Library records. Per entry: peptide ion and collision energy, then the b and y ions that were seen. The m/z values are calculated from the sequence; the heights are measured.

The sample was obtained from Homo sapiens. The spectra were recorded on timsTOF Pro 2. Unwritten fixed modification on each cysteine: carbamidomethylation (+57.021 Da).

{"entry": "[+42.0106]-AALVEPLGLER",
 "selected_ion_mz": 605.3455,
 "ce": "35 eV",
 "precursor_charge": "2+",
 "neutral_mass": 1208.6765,
 "mz": [298.176, 474.267, 684.404, 813.446, 912.515, 1025.599, 1096.636],
 "ab": [5668, 8866, 7421, 9999, 5566, 8764, 3093],
 "ion": ["b_3", "y_4", "y_6", "y_7", "y_8", "y_9", "y_10"]}

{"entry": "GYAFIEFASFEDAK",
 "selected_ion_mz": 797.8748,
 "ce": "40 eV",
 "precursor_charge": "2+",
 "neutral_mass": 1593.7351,
 "mz": [221.092, 292.129, 439.198, 462.219, 552.282, 609.288, 696.320, 767.357, 828.393, 899.430, 914.425, 1043.468, 1156.552, 1303.620],
 "ab": [5195, 2427, 4077, 3689, 1942, 3349, 5146, 1456, 3108, 4370, 3154, 9999, 1893, 1650],
 "ion": ["b_2", "b_3", "b_4", "y_4", "b_5", "y_5", "y_6", "y_7", "b_7", "b_8", "y_8", "y_9", "y_10", "y_11"]}

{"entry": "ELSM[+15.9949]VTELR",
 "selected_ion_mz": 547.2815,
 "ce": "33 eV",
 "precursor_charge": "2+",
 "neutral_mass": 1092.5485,
 "mz": [243.134, 288.203, 417.246, 477.201, 518.293, 617.362, 764.397, 851.429, 964.513],
 "ab": [6176, 9999, 5292, 5000, 4631, 6396, 3969, 6030, 6396],
 "ion": ["b_2", "y_2", "y_3", "b_4", "y_4", "y_5", "y_6", "y_7", "y_8"]}

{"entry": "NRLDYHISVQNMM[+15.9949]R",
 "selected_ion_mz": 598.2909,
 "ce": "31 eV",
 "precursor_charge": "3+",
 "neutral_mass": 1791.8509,
 "mz": [400.196, 456.738, 499.262, 500.254, 549.788, 566.273, 567.238, 613.817, 647.805, 662.326, 670.839, 695.296, 736.359, 761.861, 794.365, 799.385, 809.877, 881.397, 912.469, 994.481, 1098.569],
 "ab": [6420, 7284, 3950, 6542, 3764, 4814, 4506, 555, 8578, 7778, 3210, 6113, 4443, 5248, 3828, 3828, 3764, 9999, 2037, 5493, 3147],
 "ion": ["b_6^2", "b_7^2", "b_4", "b_8^2", "b_9^2", "y_9^2", "y_4", "b_10^2", "y_10^2", "b_5", "b_11^2", "y_5", "b_12^2", "y_12^2", "y_6", "b_6", "b_13^2", "y_7", "b_7", "y_8", "b_9"]}